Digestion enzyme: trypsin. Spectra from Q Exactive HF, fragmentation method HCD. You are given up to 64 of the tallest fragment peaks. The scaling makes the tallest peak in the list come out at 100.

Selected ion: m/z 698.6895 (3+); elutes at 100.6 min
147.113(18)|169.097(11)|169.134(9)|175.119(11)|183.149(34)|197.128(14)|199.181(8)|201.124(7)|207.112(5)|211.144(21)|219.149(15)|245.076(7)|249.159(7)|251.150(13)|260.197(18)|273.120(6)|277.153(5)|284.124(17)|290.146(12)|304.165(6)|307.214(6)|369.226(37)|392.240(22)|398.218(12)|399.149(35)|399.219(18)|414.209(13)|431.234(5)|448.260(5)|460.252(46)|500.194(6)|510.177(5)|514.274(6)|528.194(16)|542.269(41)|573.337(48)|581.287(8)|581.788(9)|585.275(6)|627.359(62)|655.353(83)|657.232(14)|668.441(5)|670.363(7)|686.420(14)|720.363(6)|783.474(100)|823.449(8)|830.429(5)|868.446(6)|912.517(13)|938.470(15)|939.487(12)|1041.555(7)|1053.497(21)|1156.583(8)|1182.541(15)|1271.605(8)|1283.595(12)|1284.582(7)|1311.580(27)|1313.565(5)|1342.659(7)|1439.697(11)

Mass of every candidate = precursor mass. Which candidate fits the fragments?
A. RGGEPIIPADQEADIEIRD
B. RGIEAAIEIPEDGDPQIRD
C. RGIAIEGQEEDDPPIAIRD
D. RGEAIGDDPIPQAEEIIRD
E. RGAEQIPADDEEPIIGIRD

E - RGAEQIPADDEEPIIGIRD.

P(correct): 99%
Labelled peaks: [(290.146, "y2"), (460.252, "y4"), (573.337, "y5"), (686.420, "y6"), (783.474, "y7"), (392.240, "y7^2"), (912.517, "y8"), (1041.555, "y9"), (1156.583, "y10"), (1271.605, "y11"), (1342.659, "y12"), (1439.697, "y13"), (414.209, "b4"), (542.269, "b5"), (655.353, "b6"), (823.449, "b8"), (938.470, "b9"), (1053.497, "b10"), (1182.541, "b11"), (1311.580, "b12"), (273.120, "y2-17"), (514.274, "a5"), (627.359, "a6"), (1283.595, "a12"), (169.097, "int(PA)"), (183.149, "int(IP-28)"), (211.144, "int(IP)"), (245.076, "int(DE)"), (284.124, "int(PAD)"), (399.149, "int(PADD)"), (528.194, "int(PADDE)")]